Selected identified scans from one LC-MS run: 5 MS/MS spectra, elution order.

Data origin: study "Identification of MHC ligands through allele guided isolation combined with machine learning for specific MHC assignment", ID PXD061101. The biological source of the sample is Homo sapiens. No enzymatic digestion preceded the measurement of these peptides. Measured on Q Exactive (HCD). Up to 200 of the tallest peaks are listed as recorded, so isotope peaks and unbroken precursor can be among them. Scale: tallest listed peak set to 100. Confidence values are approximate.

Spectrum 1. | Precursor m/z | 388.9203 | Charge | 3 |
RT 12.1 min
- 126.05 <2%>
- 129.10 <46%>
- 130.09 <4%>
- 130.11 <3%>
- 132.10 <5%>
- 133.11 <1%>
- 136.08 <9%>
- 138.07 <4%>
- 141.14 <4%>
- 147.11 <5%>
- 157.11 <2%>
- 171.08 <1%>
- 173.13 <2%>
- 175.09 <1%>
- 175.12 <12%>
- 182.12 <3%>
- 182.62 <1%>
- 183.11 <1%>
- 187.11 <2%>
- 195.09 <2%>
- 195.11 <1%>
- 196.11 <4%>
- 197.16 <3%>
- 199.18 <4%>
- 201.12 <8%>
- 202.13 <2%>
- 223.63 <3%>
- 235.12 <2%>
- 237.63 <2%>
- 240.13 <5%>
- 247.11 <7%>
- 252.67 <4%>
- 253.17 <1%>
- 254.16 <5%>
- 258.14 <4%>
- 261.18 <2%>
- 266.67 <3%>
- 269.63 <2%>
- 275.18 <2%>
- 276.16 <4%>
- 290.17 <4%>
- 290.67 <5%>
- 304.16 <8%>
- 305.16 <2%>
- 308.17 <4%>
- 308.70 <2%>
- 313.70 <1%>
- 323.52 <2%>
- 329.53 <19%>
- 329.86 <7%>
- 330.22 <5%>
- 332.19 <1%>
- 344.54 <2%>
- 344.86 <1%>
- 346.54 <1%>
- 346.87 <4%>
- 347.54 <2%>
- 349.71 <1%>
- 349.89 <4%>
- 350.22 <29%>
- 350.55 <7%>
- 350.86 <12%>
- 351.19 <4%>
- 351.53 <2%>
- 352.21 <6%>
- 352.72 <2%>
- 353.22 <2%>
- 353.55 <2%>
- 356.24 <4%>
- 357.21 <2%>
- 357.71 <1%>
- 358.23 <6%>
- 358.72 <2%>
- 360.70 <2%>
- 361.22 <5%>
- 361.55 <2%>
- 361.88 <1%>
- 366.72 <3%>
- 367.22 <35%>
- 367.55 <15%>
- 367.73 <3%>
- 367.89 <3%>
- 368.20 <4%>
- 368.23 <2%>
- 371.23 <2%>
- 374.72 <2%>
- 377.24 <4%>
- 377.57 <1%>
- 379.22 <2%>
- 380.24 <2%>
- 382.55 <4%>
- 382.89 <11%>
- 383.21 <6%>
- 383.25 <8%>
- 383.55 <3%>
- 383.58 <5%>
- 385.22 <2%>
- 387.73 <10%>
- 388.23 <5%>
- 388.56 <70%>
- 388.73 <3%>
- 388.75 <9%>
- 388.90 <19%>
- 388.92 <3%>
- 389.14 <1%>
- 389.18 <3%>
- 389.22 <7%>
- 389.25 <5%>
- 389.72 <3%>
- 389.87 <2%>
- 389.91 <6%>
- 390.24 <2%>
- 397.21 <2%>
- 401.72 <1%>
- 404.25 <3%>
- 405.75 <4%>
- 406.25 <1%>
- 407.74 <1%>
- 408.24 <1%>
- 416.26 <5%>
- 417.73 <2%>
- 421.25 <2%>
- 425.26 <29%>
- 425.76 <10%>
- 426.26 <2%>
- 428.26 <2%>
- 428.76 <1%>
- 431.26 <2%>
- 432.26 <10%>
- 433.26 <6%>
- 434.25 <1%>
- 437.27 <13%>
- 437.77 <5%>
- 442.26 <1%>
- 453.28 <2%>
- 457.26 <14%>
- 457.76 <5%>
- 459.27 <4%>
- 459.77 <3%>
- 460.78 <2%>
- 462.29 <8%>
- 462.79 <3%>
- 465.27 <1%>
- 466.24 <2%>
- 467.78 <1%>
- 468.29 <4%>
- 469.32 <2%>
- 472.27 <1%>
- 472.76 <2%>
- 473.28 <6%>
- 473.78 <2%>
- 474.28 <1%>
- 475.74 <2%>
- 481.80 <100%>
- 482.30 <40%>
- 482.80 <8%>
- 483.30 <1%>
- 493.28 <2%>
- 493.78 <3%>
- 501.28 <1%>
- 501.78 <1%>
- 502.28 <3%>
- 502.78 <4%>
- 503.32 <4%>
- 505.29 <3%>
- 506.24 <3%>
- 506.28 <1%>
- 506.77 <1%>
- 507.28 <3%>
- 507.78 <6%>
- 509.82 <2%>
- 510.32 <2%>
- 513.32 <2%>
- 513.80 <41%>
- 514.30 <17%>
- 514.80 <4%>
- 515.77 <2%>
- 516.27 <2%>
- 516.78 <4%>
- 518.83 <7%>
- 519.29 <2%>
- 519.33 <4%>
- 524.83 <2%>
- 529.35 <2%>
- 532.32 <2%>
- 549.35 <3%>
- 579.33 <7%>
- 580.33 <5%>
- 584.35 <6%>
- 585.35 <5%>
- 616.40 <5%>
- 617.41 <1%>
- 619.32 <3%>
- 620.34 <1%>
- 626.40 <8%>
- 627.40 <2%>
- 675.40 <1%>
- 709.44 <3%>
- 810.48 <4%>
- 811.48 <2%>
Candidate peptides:
1. KLLGHLVKEK	90%
Formula: C54H97N15O13
Cleavages seen: 9 of 9
From protein: Aspartate--tRNA ligase, cytoplasmic (DARS1, P14868)
Location: 374-383
Annotated peaks: [(129.10, "y1-18"), (130.09, "y1-17"), (130.11, "y1-18 iso1"), (147.11, "y1"), (258.14, "y2-18"), (266.67, "b5-17^2"), (275.18, "b5^2"), (276.16, "y2"), (308.70, "y5^2"), (377.24, "y6^2"), (383.25, "parent-17^3"), (383.58, "parent-17^3 iso1"), (404.25, "y3"), (405.75, "y7^2"), (406.25, "y7^2 iso1"), (453.28, "y8-18^2"), (462.29, "y8^2"), (462.79, "y8^2 iso1"), (503.32, "y4"), (509.82, "b9^2"), (510.32, "y9-17^2"), (518.83, "y9^2"), (519.33, "y9^2 iso1"), (532.32, "b5-17"), (549.35, "b5"), (616.40, "y5"), (617.41, "y5 iso1"), (810.48, "y7"), (811.48, "y7 iso1")]

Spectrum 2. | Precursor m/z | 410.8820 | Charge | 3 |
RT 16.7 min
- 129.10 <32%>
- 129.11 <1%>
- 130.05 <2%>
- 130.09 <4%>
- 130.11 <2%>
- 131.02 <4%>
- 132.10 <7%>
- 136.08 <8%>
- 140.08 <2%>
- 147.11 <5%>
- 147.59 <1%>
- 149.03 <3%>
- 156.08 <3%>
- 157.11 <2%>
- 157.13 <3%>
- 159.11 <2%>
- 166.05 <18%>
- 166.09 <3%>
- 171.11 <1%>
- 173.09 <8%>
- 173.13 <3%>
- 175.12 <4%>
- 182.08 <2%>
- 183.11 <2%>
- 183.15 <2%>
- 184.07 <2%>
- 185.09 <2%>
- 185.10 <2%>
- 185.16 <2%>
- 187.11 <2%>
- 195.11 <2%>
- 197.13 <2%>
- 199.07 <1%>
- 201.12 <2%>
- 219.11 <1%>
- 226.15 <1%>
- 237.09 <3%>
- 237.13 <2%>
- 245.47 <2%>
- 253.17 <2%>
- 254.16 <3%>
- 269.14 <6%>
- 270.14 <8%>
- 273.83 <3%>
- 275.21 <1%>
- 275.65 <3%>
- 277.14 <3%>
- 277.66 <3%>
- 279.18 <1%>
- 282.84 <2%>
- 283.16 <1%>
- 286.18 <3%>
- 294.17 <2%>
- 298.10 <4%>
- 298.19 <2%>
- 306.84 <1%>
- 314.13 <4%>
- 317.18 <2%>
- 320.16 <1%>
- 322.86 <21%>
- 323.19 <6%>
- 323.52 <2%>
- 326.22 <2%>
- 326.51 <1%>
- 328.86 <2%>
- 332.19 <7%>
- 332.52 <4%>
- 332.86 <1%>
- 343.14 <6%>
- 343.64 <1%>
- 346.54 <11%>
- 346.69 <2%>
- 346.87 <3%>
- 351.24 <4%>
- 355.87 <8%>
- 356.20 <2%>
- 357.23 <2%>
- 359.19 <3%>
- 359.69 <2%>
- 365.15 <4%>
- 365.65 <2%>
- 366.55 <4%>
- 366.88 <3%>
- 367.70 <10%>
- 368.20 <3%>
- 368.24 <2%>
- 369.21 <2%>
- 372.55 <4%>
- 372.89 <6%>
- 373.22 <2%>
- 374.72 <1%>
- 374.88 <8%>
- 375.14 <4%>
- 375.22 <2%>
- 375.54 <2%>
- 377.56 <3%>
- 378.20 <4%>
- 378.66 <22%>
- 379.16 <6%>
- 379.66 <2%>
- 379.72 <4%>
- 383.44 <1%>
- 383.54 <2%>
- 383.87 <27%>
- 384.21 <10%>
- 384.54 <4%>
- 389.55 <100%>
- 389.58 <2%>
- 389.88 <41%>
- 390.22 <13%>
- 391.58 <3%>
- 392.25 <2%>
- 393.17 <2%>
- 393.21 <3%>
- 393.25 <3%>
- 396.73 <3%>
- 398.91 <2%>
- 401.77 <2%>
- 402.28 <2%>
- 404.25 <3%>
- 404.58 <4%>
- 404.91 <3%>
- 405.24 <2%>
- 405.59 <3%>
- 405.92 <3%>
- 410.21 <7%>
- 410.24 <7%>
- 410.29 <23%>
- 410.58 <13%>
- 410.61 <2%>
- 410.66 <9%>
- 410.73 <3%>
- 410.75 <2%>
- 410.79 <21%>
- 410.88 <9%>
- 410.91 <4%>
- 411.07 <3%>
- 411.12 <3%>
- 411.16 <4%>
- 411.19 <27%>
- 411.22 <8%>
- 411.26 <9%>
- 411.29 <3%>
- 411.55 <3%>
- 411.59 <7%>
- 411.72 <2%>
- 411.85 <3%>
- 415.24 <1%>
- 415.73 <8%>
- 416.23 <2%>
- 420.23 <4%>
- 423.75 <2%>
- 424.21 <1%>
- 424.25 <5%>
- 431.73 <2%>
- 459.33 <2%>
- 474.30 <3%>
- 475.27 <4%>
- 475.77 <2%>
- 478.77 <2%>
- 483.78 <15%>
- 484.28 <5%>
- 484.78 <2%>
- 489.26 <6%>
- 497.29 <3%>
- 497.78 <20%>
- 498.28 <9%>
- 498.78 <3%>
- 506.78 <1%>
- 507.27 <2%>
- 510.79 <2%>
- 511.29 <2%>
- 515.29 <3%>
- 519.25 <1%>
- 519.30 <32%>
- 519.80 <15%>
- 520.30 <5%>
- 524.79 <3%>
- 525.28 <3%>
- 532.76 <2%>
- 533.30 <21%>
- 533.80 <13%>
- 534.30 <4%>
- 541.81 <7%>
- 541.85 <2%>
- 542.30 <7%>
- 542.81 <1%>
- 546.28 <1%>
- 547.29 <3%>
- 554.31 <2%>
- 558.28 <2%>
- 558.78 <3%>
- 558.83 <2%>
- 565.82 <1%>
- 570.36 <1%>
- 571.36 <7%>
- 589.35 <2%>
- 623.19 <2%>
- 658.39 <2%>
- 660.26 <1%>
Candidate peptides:
1. HRFHRIFAM(ox)	99%
Formula: C56H83N19O11S
Cleavages seen: 6 of 8
From protein: Ubiquitin carboxyl-terminal hydrolase 15 (USP15, Q9Y4E8)
Location: 528-536
Annotated peaks: [(147.59, "b2^2"), (166.05, "y1"), (173.09, "y2-64"), (237.09, "y2"), (277.14, "b2-17"), (294.17, "b2"), (320.16, "y3-64"), (359.19, "b5-17^2"), (359.69, "b5-17^2 iso1"), (367.70, "b5^2"), (368.20, "b5^2 iso1"), (389.55, "parent-64^3"), (389.88, "parent-64^3 iso1"), (390.22, "parent-64^3 iso2"), (415.24, "b6-18^2"), (415.73, "b6-17^2"), (416.23, "b6-17^2 iso1"), (424.21, "b3-17"), (424.25, "b6^2"), (489.26, "b7-17^2"), (497.78, "b7^2"), (498.28, "b7^2 iso1"), (498.78, "b7^2 iso2"), (515.29, "y8-64^2"), (524.79, "b8-17^2"), (533.30, "b8^2"), (533.80, "b8^2 iso1"), (534.30, "b8^2 iso2"), (547.29, "y8^2"), (589.35, "y5-64")]

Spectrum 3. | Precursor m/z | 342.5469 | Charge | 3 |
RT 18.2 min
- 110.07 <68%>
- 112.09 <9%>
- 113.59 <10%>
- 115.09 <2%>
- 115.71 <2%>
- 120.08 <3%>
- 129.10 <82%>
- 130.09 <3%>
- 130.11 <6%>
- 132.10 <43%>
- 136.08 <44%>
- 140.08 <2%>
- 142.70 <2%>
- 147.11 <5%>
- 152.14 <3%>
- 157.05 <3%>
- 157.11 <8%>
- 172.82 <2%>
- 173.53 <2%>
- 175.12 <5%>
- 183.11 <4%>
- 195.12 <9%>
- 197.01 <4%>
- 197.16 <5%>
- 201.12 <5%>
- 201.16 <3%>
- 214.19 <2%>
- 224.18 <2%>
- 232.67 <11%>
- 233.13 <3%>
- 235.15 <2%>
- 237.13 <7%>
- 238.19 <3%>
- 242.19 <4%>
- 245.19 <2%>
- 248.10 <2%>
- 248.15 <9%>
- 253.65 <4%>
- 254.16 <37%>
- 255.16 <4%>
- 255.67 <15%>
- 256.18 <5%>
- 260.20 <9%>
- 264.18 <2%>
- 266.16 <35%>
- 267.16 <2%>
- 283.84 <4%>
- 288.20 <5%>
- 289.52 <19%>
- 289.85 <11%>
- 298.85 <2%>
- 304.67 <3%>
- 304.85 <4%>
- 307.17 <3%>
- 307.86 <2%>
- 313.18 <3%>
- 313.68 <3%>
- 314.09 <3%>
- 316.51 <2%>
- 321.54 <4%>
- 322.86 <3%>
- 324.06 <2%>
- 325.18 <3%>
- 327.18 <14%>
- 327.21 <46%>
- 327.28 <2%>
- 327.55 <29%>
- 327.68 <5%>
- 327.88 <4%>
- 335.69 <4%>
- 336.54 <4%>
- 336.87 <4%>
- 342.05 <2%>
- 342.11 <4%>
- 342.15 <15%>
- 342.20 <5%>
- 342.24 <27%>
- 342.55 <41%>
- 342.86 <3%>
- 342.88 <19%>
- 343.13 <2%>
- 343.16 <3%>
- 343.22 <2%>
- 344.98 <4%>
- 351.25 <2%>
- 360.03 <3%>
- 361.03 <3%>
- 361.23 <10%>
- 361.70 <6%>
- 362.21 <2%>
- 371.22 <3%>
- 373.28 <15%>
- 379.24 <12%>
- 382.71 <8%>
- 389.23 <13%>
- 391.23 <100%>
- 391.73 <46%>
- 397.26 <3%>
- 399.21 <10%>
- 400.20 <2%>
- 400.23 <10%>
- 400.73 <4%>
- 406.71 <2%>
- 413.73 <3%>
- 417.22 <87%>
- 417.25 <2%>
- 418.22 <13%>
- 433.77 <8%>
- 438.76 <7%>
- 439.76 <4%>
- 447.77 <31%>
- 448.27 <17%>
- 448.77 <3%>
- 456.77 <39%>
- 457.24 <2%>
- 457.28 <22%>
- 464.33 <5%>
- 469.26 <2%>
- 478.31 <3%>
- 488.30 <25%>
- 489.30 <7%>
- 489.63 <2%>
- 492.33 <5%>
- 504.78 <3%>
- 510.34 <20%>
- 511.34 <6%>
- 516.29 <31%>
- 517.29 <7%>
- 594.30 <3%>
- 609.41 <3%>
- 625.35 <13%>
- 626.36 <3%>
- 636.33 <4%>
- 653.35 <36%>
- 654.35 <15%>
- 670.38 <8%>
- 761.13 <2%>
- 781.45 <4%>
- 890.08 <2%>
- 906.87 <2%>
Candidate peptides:
1. RPYVHKIL	99%
Formula: C49H80N14O10
Cleavages seen: 6 of 7
From protein: Splicing factor 3B subunit 1 (SF3B1, O75533)
Location: 568-575
Annotated peaks: [(110.07, "H immonium"), (112.09, "R-17 immonium"), (132.10, "y1"), (136.08, "Y immonium"), (214.19, "int. KI-28"), (237.13, "b2-17"), (242.19, "int. KI"), (245.19, "y2"), (254.16, "b2"), (255.16, "b2 iso1"), (255.67, "y4^2"), (256.18, "y4^2 iso1"), (266.16, "int. HK"), (267.16, "int. HK iso1"), (327.18, "b5^2"), (336.54, "parent-18^3"), (336.87, "parent-17^3"), (342.55, "parent^3"), (342.88, "parent^3 iso1"), (343.22, "parent^3 iso2"), (373.28, "y3"), (379.24, "int. HKI"), (382.71, "b6-17^2"), (389.23, "a3"), (391.23, "b6^2"), (391.73, "b6^2 iso1"), (399.21, "b3-18"), (400.20, "b3-17"), (417.22, "b3"), (418.22, "b3 iso1"), (438.76, "b7-18^2"), (447.77, "b7^2"), (448.27, "b7^2 iso1"), (478.31, "int. VHKI"), (488.30, "a4"), (489.30, "a4 iso1"), (492.33, "y4-18"), (510.34, "y4"), (511.34, "y4 iso1"), (516.29, "b4"), (517.29, "b4 iso1"), (609.41, "y5"), (625.35, "a5"), (626.36, "a5 iso1"), (636.33, "b5-17"), (653.35, "b5"), (654.35, "b5 iso1"), (781.45, "b6")]

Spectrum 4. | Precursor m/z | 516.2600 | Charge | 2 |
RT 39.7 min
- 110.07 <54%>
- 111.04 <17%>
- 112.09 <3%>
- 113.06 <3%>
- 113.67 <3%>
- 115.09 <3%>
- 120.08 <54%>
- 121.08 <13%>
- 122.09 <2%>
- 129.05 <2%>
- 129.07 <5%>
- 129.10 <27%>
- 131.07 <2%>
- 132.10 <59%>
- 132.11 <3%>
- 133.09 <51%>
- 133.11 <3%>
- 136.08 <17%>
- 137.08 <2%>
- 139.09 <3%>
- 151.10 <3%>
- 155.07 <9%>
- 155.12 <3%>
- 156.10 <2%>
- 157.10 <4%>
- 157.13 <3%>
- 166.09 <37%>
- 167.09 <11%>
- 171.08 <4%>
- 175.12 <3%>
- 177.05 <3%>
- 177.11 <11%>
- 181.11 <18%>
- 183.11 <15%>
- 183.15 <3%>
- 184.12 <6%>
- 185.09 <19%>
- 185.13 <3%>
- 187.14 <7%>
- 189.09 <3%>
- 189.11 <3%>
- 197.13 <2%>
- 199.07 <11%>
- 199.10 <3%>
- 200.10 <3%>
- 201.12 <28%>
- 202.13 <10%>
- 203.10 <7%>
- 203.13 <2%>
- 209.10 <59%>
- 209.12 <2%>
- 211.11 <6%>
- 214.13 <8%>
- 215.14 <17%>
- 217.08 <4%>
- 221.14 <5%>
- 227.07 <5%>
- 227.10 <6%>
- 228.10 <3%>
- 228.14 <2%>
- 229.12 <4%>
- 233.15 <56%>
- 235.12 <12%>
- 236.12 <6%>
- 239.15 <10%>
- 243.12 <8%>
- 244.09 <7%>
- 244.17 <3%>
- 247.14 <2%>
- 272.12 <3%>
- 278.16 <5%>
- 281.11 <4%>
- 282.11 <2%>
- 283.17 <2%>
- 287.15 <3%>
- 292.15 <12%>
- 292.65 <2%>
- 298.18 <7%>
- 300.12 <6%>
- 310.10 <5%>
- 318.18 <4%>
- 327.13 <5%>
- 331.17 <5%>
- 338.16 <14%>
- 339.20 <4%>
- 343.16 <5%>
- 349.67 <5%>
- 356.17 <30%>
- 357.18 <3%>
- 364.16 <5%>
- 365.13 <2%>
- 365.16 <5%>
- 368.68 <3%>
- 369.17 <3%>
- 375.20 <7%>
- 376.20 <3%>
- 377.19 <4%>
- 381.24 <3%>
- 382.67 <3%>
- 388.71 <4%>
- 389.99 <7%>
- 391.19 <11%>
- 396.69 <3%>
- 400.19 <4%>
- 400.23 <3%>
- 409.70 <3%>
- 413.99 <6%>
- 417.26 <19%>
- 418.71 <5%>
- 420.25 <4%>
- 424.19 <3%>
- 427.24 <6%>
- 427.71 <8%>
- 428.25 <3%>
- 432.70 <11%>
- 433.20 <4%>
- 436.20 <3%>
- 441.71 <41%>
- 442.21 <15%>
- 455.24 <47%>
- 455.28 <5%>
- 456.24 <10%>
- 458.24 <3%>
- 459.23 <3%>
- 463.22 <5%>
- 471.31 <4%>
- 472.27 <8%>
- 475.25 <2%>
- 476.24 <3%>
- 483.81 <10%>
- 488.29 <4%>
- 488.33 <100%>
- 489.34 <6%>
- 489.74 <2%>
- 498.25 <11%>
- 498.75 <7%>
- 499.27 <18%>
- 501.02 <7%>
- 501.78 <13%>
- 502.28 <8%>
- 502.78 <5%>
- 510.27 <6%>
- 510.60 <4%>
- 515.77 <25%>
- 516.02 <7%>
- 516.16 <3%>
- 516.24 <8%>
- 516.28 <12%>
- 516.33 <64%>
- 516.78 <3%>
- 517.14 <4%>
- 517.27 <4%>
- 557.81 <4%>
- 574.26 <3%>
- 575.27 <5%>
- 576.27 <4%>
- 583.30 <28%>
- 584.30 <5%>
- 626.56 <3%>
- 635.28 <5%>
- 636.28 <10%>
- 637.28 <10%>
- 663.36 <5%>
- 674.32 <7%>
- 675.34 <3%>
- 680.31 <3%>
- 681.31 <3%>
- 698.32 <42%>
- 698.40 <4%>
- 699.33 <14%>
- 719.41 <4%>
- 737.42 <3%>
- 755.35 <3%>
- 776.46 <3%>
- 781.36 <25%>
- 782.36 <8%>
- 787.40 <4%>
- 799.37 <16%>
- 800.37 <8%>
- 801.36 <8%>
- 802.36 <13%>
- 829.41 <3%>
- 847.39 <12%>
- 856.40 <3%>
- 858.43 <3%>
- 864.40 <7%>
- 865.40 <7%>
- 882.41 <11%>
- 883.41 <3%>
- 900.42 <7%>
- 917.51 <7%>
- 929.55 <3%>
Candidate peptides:
1. HAFVQDTTL	99%
Formula: C46H70N12O15
Cleavages seen: 7 of 8
From protein: Cap-specific mRNA (nucleoside-2'-O-)-methyltransferase 1 (CMTR1, Q8N1G2)
Location: 515-523
Annotated peaks: [(110.07, "H immonium"), (120.08, "F immonium"), (121.08, "F immonium iso1"), (122.09, "F immonium iso2"), (132.10, "y1"), (133.11, "y1 iso1"), (181.11, "a2"), (185.09, "int. TT-18"), (189.09, "int. DT-28"), (199.07, "int. DT-18"), (203.10, "int. TT"), (209.10, "b2"), (215.14, "y2-18"), (217.08, "int. DT"), (228.14, "int. VQ"), (233.15, "y2"), (244.09, "int. QD"), (247.14, "int. FV"), (292.15, "b5^2"), (292.65, "b5^2 iso1"), (318.18, "int. AFV"), (338.16, "b3-18"), (343.16, "int. VQD"), (349.67, "b6^2"), (356.17, "b3"), (357.18, "b3 iso1"), (375.20, "int. FVQ"), (391.19, "b7-18^2"), (400.19, "b7^2"), (427.24, "a4"), (428.25, "a4 iso1"), (441.71, "b8-18^2"), (442.21, "b8-18^2 iso1"), (455.24, "b4"), (456.24, "b4 iso1"), (583.30, "b5"), (584.30, "b5 iso1"), (680.31, "b6-18"), (698.32, "b6"), (699.33, "b6 iso1"), (781.36, "b7-18"), (782.36, "b7-18 iso1"), (799.37, "b7"), (882.41, "b8-18"), (883.41, "b8-18 iso1"), (900.42, "b8")]

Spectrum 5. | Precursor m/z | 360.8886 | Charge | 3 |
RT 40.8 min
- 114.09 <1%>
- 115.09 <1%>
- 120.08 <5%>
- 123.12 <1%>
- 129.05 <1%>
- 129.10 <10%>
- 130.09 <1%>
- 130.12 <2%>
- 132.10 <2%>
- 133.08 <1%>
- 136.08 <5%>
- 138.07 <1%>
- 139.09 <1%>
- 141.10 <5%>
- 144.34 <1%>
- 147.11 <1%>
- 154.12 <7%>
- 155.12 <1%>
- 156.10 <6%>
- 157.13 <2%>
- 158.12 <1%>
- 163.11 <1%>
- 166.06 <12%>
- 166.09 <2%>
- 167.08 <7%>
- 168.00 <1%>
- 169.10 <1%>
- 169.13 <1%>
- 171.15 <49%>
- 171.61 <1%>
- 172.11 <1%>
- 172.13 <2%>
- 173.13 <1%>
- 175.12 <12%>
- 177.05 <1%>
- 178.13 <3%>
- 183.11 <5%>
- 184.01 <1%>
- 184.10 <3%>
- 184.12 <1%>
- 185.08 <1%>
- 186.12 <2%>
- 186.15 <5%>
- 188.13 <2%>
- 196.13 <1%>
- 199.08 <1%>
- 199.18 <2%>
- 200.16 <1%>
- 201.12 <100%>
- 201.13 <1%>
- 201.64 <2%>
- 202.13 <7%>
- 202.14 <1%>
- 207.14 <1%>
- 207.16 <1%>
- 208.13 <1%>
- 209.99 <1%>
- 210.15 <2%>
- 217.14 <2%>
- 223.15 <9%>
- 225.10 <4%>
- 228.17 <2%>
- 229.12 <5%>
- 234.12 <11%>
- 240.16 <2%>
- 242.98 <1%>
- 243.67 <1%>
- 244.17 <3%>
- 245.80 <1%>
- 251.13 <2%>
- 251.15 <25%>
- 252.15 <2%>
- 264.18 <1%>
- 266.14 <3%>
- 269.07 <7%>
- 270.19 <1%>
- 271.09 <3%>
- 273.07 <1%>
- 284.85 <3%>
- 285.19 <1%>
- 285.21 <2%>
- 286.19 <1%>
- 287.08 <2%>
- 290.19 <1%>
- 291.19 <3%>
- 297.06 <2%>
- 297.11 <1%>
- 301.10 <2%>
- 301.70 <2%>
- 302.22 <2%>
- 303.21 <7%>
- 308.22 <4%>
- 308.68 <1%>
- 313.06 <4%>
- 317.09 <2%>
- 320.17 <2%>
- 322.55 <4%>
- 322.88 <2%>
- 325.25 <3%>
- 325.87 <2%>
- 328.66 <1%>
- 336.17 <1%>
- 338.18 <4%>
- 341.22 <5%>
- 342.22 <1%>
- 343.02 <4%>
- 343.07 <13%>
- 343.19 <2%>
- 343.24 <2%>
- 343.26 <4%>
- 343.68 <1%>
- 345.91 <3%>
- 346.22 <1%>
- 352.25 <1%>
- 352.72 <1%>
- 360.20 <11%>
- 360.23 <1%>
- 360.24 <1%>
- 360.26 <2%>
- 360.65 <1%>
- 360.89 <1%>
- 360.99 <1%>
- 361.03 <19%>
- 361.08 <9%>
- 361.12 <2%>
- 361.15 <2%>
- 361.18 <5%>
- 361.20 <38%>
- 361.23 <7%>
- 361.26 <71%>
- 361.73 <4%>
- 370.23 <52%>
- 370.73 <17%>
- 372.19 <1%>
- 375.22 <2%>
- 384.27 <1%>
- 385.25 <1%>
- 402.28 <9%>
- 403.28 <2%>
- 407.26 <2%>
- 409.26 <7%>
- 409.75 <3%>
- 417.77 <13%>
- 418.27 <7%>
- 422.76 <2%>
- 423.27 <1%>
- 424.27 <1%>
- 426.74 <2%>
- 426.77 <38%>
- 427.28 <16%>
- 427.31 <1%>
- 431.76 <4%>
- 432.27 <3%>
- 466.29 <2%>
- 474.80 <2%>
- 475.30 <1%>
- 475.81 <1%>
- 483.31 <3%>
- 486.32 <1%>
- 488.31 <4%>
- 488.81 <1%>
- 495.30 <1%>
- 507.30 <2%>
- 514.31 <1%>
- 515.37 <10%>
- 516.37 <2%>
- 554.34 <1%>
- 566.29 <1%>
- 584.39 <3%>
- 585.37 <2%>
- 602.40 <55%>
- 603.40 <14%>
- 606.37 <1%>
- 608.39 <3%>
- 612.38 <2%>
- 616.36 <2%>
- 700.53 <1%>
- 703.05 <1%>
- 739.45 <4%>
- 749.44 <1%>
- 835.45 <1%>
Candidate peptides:
1. DILHSIVKR	99%
Formula: C48H85N15O13
Cleavages seen: 8 of 8
From protein: 26S proteasome non-ATPase regulatory subunit 11 (PSMD11, O00231)
Location: 25-33
Annotated peaks: [(175.12, "y1"), (201.12, "a2"), (201.64, "y3^2"), (202.13, "a2 iso1"), (223.15, "int. LH-28"), (225.10, "int. HS"), (228.17, "int. VK"), (229.12, "b2"), (251.15, "int. LH"), (252.15, "int. LH iso1"), (284.85, "y7^3"), (285.19, "y7^3 iso1"), (301.70, "y5^2"), (303.21, "y2"), (320.17, "int. LHS-18"), (322.55, "y8^3"), (322.88, "y8^3 iso1"), (338.18, "int. LHS"), (370.23, "y6^2"), (370.73, "y6^2 iso1"), (384.27, "y3-18"), (385.25, "y3-17"), (402.28, "y3"), (403.28, "y3 iso1"), (417.77, "y7-18^2"), (418.27, "y7-18^2 iso1"), (426.77, "y7^2"), (427.28, "y7^2 iso1"), (474.80, "y8-17^2"), (475.30, "y8-17^2 iso1"), (475.81, "y8-17^2 iso2"), (515.37, "y4"), (516.37, "y4 iso1"), (566.29, "b5"), (584.39, "y5-18"), (585.37, "y5-17"), (602.40, "y5"), (603.40, "y5 iso1"), (739.45, "y6")]